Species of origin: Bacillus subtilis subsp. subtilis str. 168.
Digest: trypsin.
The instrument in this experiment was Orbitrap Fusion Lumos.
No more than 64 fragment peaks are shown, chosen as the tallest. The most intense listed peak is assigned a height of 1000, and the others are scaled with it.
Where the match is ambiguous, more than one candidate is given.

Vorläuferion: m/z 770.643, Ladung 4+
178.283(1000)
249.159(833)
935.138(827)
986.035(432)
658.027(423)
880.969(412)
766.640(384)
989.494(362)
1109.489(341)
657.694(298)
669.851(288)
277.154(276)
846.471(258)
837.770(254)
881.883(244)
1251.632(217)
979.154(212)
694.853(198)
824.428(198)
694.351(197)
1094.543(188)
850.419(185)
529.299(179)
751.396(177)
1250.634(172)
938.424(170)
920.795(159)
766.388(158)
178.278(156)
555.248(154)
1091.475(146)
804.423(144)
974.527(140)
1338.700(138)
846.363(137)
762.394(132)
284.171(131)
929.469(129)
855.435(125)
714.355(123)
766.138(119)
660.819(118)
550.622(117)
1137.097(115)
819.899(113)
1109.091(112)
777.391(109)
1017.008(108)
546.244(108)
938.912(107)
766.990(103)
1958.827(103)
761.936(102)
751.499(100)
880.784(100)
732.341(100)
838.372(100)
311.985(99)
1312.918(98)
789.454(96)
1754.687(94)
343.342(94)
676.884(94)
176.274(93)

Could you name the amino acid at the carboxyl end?
K = lysine.

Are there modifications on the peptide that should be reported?
No, none to report.

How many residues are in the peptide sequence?
Residue count: 27.

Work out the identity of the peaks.
249.159: a(2)
277.154: b(2)
284.171: y(2)
546.244: b(10)-18(2+)
555.248: b(10)(2+)
657.694: y(17)(3+)
658.027: y(17)(3+) isotope
694.351: y(12)(2+)
694.853: y(12)(2+) isotope
766.138: precursor-18(4+)
766.388: precursor-17(4+)
766.640: precursor-17(4+) isotope
824.428: y(14)(2+)
837.770: y(23)(3+)
850.419: y(7)
880.784: y(24)(3+)
880.969: y(15)(2+)
935.138: y(25)(3+)
986.035: y(17)(2+)
989.494: y(26)(3+)
1091.475: b(10)-18
1094.543: y(9)
1109.489: b(10)
1137.097: y(21)(2+)
1250.634: y(11)
1251.632: b(23)(2+)

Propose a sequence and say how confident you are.
LYYETHGSGTPILFIHGVLMSGQFFHK - 99%

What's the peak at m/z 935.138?
For m/z 935.138, the assignment is y(25)(3+): the last 25 residues (YETHGSGTPILFIHGVLMSGQFFHK), charge 3+.

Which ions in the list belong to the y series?
y2, y7, y9, y11, y12, y14, y15, y17, y21, y23, y24, y25 and y26.

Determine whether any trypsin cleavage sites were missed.
The peptide contains none.

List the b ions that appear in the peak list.
b2, b10 and b23.